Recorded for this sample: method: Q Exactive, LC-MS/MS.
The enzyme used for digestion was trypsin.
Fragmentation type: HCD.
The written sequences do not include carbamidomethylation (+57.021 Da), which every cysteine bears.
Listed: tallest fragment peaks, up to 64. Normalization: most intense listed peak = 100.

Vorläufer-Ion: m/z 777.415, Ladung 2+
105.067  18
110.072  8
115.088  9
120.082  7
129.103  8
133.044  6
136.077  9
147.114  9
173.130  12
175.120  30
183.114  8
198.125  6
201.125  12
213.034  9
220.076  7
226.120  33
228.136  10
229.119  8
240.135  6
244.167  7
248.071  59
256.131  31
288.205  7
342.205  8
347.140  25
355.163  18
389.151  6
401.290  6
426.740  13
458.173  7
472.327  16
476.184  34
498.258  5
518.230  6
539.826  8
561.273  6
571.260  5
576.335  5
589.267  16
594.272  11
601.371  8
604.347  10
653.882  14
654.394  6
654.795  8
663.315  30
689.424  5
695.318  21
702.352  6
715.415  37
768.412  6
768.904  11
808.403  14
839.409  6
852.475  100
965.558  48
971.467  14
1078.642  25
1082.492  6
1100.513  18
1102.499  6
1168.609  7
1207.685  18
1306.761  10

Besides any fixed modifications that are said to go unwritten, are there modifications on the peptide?
No modification to report.

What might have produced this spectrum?
SCVELLHNEALIR
Probability correct: 0.99
Next best: -

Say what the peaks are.
110.072: imm(H); 133.044: imm(C(cam)); 175.120: y1; 201.125: int VE-CO; 220.076: a2; 229.119: int VE; 248.071: b2; 288.205: y2; 342.205: int VEL; 347.140: b3; 389.151: int CVE; 401.290: y3; 426.740: y7^2; 458.173: b4-H2O; 472.327: y4; 476.184: b4; 539.826: y9^2; 561.273: a5; 571.260: b5-H2O; 589.267: b5; 601.371: y5; 604.347: y10^2; 653.882: y11^2; 702.352: b6; 715.415: y6; 768.412: parent-H2O^2; 768.904: parent-NH3^2; 839.409: b7; 852.475: y7; 965.558: y8; 1078.642: y9; 1082.492: b9; 1207.685: y10; 1306.761: y11

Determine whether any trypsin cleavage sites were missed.
No missed cleavages.

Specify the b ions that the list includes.
b2, b3, b4, b5, b6, b7 and b9.

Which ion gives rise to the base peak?
m/z 852.475 represents y7, namely the last 7 residues (HNEALIR), charge 1+.

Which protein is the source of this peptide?
UDP-glucuronosyltransferase 1A3 (UGT1A3, P35503), residues 127 to 139 (other genes whose proteins hold it: 1).